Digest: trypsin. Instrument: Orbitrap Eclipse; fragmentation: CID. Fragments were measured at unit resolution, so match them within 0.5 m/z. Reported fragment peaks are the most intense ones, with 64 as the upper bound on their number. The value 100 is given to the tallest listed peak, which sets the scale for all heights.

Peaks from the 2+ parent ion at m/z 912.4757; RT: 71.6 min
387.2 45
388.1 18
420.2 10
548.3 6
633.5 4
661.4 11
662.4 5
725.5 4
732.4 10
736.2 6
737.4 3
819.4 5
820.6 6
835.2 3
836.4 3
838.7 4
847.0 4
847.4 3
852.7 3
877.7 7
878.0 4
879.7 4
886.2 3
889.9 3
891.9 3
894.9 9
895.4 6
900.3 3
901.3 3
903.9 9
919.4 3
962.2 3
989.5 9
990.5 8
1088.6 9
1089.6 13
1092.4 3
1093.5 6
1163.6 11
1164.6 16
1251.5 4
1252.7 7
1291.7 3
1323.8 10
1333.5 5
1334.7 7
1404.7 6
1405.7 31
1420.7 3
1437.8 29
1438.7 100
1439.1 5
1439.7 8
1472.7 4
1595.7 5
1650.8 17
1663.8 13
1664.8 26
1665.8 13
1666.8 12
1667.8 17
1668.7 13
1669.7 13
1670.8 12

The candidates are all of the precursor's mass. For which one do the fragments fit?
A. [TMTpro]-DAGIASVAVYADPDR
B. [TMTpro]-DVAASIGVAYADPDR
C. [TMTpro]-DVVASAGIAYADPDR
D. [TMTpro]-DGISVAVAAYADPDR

[TMTpro]-DAGIASVAVYADPDR (A). In terms of matched b and y ions, the counts are 16 for A, 9 for B, 8 for C and 9 for D.

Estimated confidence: confident
Annotation: y3 at 387.2 | y6 at 736.2 | y7 at 835.2 | y11 at 1163.6 | y13 at 1333.5 | y14 at 1404.7 | b1 at 420.2 | b3 at 548.3 | b4 at 661.4 | b5 at 732.4 | b6 at 819.4 | b8 at 989.5 | b9 at 1088.6 | b12 at 1437.8 | b12-NH3 at 1420.7 | a4 at 633.5 | b4 13C at 662.4 | y6 13C at 737.4